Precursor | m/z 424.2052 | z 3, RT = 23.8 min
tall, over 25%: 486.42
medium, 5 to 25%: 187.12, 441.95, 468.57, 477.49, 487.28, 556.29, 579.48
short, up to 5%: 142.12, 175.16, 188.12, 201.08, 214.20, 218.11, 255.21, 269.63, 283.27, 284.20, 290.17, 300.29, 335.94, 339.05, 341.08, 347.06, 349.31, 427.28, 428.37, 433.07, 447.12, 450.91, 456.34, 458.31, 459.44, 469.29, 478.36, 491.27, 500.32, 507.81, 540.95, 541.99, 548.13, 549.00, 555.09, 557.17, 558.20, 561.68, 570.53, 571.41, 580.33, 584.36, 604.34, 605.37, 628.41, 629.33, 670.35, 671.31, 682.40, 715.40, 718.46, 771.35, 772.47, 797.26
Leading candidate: LK(+58.01)AETNEHDR, probability 75%
What each peak is: 175.16 -> y1; 290.17 -> y2; 427.28 -> y3; 214.20 -> y3^2+; 556.29 -> y4; 670.35 -> y5; 335.94 -> y5^2+; 771.35 -> y6; 450.91 -> y7^2+; 486.42 -> y8^2+; 579.48 -> y9^2+; 300.29 -> b2; 549.00 -> b9^2+; 477.49 -> y8-H2O^2+; 428.37 -> y3 iso1; 557.17 -> y4 iso1; 671.31 -> y5 iso1; 772.47 -> y6 iso1

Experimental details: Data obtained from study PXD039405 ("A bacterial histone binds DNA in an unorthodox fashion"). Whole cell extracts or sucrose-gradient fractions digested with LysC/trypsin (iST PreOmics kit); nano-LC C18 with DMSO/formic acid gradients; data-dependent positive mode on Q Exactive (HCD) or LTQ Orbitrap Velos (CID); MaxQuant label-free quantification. The sample: organism: Bdellovibrio bacteriovorus; material: cells; extract: sucrose gradient top fraction (soluble cytosolic proteins); method: LTQ Orbitrap Velos, CID, 120 min stepped gradient. Enzyme used for proteolysis: trypsin. Fragmentation: CID. Expect fragment mass errors of up to 0.5 m/z.